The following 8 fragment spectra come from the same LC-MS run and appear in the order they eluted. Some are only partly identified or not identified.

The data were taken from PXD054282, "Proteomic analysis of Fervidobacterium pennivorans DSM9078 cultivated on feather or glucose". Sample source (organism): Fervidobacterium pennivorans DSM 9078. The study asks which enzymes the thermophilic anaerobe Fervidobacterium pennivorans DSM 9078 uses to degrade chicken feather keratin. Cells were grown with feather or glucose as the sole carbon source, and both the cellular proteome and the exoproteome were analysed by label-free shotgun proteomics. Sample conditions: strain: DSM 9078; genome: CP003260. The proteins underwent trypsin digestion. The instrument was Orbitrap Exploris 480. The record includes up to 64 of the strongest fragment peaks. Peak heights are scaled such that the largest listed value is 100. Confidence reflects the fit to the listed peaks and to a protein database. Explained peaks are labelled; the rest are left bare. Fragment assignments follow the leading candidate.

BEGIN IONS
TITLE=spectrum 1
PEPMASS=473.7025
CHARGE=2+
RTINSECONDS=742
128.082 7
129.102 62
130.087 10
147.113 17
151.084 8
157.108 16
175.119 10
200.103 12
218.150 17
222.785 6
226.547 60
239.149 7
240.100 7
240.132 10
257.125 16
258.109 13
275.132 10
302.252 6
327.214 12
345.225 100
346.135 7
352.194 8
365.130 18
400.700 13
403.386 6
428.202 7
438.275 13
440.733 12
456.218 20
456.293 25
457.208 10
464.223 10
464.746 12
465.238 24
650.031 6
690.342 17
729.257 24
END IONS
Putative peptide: unassigned

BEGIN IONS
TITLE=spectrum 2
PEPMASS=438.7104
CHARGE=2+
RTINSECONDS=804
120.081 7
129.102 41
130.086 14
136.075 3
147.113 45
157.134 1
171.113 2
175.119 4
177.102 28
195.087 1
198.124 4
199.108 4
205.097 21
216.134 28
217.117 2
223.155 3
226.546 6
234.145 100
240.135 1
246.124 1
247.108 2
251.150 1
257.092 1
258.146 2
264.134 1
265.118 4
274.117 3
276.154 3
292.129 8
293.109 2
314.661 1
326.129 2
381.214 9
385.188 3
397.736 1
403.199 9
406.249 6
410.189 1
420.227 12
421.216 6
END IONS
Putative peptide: none found

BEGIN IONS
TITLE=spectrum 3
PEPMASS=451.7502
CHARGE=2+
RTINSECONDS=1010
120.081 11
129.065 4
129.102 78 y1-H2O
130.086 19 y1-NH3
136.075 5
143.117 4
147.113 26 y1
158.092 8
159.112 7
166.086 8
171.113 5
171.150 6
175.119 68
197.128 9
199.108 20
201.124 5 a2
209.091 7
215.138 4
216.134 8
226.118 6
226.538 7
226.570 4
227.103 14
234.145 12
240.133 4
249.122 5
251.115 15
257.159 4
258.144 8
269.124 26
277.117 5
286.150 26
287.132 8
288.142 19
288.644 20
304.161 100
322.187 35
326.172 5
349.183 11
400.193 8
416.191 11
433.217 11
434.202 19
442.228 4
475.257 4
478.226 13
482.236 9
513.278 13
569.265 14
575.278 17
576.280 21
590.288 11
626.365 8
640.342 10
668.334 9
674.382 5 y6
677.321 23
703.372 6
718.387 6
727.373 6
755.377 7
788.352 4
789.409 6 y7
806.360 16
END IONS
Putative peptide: LDINDGKK
Posterior probability: 70%
Other possibilities: none close

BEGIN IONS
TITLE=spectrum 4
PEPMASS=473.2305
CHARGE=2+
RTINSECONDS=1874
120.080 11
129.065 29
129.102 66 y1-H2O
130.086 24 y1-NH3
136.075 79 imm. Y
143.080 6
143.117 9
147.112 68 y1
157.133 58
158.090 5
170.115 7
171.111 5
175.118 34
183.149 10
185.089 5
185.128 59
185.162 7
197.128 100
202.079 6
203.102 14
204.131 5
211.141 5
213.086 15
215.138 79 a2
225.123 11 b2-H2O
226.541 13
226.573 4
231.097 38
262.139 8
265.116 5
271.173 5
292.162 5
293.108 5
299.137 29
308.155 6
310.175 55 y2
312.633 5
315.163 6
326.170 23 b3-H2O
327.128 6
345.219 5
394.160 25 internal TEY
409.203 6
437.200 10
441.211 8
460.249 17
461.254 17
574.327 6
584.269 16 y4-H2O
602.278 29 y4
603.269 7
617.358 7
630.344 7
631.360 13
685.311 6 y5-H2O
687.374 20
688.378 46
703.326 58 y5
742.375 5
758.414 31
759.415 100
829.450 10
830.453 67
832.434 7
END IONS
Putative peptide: EITEYYK
Posterior probability: 85%
Other possibilities: none close
Likely also present: IAAGGIGVER, 2+, precursor 471.77. Ions: y1 175.118, b2 185.128, y4 460.249, y7 687.374, y8 758.414, y9 829.450

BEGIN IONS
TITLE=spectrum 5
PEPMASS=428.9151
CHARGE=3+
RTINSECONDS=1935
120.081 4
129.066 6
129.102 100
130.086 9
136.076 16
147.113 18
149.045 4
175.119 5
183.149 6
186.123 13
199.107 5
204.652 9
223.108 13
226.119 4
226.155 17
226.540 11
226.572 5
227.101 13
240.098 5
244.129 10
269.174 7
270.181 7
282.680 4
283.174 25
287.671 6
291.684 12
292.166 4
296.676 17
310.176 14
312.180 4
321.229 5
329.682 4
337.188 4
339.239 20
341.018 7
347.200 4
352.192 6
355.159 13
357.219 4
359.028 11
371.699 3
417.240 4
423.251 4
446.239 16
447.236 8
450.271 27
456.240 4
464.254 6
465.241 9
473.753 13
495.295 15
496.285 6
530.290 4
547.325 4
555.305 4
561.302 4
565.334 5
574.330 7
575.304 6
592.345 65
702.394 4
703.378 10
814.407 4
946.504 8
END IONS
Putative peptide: no confident match

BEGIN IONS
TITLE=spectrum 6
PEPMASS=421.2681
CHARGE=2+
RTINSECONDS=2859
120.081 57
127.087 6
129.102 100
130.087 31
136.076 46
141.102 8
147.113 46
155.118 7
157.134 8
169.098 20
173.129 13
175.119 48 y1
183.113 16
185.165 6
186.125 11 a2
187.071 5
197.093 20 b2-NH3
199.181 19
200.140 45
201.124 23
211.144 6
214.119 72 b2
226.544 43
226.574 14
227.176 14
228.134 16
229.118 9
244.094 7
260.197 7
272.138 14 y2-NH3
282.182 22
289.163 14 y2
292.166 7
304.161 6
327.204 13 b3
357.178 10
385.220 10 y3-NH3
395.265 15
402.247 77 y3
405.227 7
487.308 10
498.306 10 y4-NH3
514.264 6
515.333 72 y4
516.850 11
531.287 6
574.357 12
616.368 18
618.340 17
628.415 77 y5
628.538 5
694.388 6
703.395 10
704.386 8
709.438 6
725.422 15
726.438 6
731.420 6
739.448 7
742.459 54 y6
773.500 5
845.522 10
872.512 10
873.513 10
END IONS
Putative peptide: VNLLINR
Posterior probability: 95%
Other possibilities: none close

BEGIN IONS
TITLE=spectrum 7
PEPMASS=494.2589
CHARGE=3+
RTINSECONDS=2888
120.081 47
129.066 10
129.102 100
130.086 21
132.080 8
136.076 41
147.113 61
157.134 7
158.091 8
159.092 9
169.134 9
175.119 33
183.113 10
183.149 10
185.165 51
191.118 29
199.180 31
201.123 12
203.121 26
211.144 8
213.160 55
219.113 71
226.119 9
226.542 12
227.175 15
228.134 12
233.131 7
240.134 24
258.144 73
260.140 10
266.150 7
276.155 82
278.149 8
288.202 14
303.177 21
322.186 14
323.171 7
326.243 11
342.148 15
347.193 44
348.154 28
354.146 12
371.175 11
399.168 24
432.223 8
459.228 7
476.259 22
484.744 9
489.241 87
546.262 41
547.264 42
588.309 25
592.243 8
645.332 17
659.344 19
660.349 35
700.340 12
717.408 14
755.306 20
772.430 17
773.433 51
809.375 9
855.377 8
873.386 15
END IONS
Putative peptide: none found

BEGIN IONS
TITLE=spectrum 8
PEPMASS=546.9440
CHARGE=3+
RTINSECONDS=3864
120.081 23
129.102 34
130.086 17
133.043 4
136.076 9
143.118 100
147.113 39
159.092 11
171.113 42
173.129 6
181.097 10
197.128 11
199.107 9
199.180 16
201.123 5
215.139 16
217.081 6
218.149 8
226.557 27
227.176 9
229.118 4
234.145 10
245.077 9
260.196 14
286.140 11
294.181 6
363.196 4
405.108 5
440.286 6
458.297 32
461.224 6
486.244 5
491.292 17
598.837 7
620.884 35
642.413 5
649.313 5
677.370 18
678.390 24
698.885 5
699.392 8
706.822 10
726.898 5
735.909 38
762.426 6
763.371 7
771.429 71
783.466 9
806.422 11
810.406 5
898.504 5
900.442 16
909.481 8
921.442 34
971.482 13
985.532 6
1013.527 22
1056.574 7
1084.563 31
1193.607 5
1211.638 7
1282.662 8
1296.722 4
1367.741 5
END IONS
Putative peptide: no peptide assigned